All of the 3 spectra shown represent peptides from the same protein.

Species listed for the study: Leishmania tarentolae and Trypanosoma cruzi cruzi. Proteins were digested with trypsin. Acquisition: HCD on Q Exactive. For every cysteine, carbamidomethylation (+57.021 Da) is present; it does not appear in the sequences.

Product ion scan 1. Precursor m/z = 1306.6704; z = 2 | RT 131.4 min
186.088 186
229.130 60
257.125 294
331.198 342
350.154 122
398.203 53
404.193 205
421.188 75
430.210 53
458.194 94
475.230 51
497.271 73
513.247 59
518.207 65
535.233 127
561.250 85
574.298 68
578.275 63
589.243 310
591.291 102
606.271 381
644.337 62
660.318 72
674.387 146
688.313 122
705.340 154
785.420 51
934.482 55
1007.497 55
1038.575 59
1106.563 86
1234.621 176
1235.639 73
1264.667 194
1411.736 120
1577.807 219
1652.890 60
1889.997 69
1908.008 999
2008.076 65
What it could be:
1) NAAFMAVPGTAAVFPEHVQPFVPSK - near certain, 99%
Annotated peaks:
186.088 186 b2
229.130 60 a3
257.125 294 b3
331.198 342 y3
350.154 122 internal AFM
398.203 53 internal PGTAA
404.193 205 b4
421.188 75 internal AAFM
430.210 53 ?
458.194 94 ?
475.230 51 ?
497.271 73 internal PGTAAV
513.247 59 ?
518.207 65 b5-NH3
535.233 127 b5
561.250 85 ?
574.298 68 ?
578.275 63 a6
589.243 310 b6-NH3
591.291 102 internal PEHVQ
606.271 381 b6
644.337 62 ?
660.318 72 ?
674.387 146 y6
688.313 122 b7-NH3
705.340 154 b7
785.420 51 y7-NH3
934.482 55 ?
1007.497 55 ?
1038.575 59 y9
1106.563 86 ?
1234.621 176 ?
1235.639 73 ?
1264.667 194 y11
1411.736 120 y12
1577.807 219 ?
1652.890 60 y15
1889.997 69 y18-H2O
1908.008 999 y18
2008.076 65 ?

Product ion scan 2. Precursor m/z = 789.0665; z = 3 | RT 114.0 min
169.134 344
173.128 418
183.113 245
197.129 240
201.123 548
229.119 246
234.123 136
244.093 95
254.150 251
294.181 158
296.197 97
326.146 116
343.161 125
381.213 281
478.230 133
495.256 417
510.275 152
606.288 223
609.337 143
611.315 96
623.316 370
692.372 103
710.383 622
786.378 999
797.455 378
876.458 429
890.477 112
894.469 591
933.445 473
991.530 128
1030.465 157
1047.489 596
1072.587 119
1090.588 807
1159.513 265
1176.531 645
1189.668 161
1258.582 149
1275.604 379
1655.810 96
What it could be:
1) VTALSHTPSPVVENFYQNSFK - near certain, 99%
Annotated peaks:
169.134 344 internal PV-CO
173.128 418 a2
183.113 245 b2-H2O
197.129 240 internal PV
201.123 548 b2
229.119 246 internal VE
234.123 136 ?
244.093 95 internal EN
254.150 251 b3-H2O
294.181 158 y2
296.197 97 internal PVV
326.146 116 internal SHT
343.161 125 internal VEN
381.213 281 y3
478.230 133 y4-NH3
495.256 417 y4
510.275 152 ?
606.288 223 y5-NH3
609.337 143 b6
611.315 96 ?
623.316 370 y5
692.372 103 b7-H2O
710.383 622 b7
786.378 999 y6
797.455 378 ?
876.458 429 b9-H2O
890.477 112 ?
894.469 591 b9
933.445 473 y7
991.530 128 b10
1030.465 157 y8-NH3
1047.489 596 y8
1072.587 119 b11-H2O
1090.588 807 b11
1159.513 265 y9-NH3
1176.531 645 y9
1189.668 161 b12
1258.582 149 y10-NH3
1275.604 379 y10
1655.810 96 y14

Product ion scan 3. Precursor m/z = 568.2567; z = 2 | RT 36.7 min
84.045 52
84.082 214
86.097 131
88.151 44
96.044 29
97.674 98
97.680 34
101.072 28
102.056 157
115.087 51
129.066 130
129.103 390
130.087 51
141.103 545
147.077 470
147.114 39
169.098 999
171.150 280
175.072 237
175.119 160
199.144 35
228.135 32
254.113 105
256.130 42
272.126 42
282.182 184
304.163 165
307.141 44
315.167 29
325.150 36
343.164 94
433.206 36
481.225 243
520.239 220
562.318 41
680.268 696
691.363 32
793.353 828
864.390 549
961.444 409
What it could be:
1) SSPALCSEER - near certain, 99%
Annotated peaks:
84.045 52 imm E-H2O
84.082 214 ?
86.097 131 imm L/I
88.151 44 ?
96.044 29 ?
97.674 98 ?
97.680 34 ?
101.072 28 ?
102.056 157 imm E
115.087 51 ?
129.066 130 ?
129.103 390 ?
130.087 51 ?
141.103 545 internal PA-CO
147.077 470 a2
147.114 39 ?
169.098 999 internal PA
171.150 280 ?
175.072 237 b2
175.119 160 y1
199.144 35 ?
228.135 32 ?
254.113 105 b3-H2O
256.130 42 internal SPA
272.126 42 b3
282.182 184 internal PAL
304.163 165 y2
307.141 44 ?
315.167 29 a4
325.150 36 b4-H2O
343.164 94 b4
433.206 36 y3
481.225 243 y8^2
520.239 220 y4
562.318 41 ?
680.268 696 y5
691.363 32 ?
793.353 828 y6
864.390 549 y7
961.444 409 y8

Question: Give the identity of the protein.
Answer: ADP-ribosylglycohydrolase (LtaPh_2826700, A0A640KKD3, Leishmania tarentolae).

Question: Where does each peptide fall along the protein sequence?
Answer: VTALSHTPSPVVENFYQNSFK (2-22), SSPALCSEER (99-108), NAAFMAVPGTAAVFPEHVQPFVPSK (270-294).

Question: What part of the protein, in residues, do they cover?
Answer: 56 of 420 residues (13%).